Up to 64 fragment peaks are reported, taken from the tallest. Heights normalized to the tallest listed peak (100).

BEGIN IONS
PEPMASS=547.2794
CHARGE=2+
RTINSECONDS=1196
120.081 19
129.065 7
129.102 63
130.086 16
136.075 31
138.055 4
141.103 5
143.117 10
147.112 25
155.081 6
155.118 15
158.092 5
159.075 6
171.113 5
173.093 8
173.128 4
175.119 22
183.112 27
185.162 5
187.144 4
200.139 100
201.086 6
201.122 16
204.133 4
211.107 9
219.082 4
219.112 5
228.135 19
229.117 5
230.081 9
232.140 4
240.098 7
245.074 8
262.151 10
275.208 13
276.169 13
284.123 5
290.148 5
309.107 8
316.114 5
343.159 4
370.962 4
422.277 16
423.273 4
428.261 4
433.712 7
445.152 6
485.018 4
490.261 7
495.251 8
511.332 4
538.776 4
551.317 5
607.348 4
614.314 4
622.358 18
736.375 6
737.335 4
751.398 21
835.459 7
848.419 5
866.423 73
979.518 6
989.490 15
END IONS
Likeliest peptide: NLDEAEFKK
Est. probability: 99%
Error: -0.8 ppm | Share of listed intensity explained: 63% | Bonds covered: 8 of 8 | Source protein: Gamma carbonic anhydrase 3, mitochondrial (GAMMACA3, Q94AU7) | Residues: 221-229 | Protein's organism: Arabidopsis thaliana | Measured neutral mass: 1092.544 Da | Stretches of unproven order: none
Interpreted peaks: 147.112 -> y1 | 275.208 -> y2 | 422.277 -> y3 | 551.317 -> y4 | 622.358 -> y5 | 751.398 -> y6 | 866.423 -> y7 | 433.712 -> y7^2 | 979.518 -> y8 | 490.261 -> y8^2 | 228.135 -> b2 | 343.159 -> b3 | 129.102 -> y1-H2O | 130.086 -> y1-NH3 | 848.419 -> y7-H2O | 211.107 -> b2-NH3 | 200.139 -> a2 | 538.776 -> precursor-NH3^2 | 173.093 -> EA-CO internal | 201.086 -> EA internal | 201.122 -> LD-CO internal | 229.117 -> LD internal | 245.074 -> DE internal | 276.169 -> FK internal | 316.114 -> DEA internal | 120.081 -> immonium F

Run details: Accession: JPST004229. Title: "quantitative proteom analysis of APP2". Sample from Arabidopsis thaliana. Enzymatic digestion was performed using trypsin. Spectra were recorded on Orbitrap Exploris 480 using HCD fragmentation.